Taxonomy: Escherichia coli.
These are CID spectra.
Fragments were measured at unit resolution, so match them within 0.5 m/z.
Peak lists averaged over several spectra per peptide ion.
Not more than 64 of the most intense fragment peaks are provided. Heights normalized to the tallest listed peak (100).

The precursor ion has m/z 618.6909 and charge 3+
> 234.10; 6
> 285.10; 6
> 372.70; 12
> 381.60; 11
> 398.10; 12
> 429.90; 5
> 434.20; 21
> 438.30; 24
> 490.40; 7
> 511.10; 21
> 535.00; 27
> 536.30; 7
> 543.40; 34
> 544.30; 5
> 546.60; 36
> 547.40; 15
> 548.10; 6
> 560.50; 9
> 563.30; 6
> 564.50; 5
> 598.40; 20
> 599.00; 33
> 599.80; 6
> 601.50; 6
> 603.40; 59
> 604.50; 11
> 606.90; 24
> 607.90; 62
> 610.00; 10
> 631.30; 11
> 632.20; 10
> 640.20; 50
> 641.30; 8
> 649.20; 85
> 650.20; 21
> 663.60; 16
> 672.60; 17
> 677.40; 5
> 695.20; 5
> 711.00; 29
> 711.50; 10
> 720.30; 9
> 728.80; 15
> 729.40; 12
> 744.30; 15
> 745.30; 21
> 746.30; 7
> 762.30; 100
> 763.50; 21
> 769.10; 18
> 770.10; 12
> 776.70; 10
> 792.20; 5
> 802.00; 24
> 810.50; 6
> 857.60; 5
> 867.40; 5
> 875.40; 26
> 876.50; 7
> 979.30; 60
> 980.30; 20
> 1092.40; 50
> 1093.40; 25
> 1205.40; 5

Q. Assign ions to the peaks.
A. y(2) (234.10); y(4) (434.20); y(5) (535.00); y(6) (649.20); y(7) (762.30); y(7)(2+) (381.60); y(8) (875.40); y(8)(2+) (438.30); y(10)(2+) (543.40); y(11)(2+) (607.90); y(12)(2+) (672.60); y(13)(2+) (728.80); b(3) (285.10); b(4) (398.10); b(5) (511.10); b(6) (640.20); b(7) (769.10); b(9) (979.30); b(9)(2+) (490.40); b(10) (1092.40); b(10)(2+) (546.60); b(11) (1205.40); b(11)(2+) (603.40); b(13)(2+) (711.00); y(7)-H2O (744.30); b(15)-H2O(2+) (802.00); y(7)-NH3 or b(14)-H2O(2+) (745.30); b(6) M+1 (641.30); y(6) M+1 (650.20); b(7) M+1 (770.10); y(8) M+1 (876.50); b(9) M+1 (980.30); b(10) M+1 (1093.40)

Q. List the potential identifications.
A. VGQILEEPLLINTSLSK (confidence 99%)

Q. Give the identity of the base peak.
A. m/z: 762.30 | Ion: y(7) | Description: the last 7 residues (INTSLSK), charge 1+

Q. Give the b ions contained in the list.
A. b3, b4, b5, b6, b7, b9, b10, b11 and b13.

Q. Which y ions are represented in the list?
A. y2, y4, y5, y6, y7, y8, y10, y11, y12 and y13.

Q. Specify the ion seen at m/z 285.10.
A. That's b(3) at m/z 285.10, in other words the first 3 residues (VGQ), charge 1+.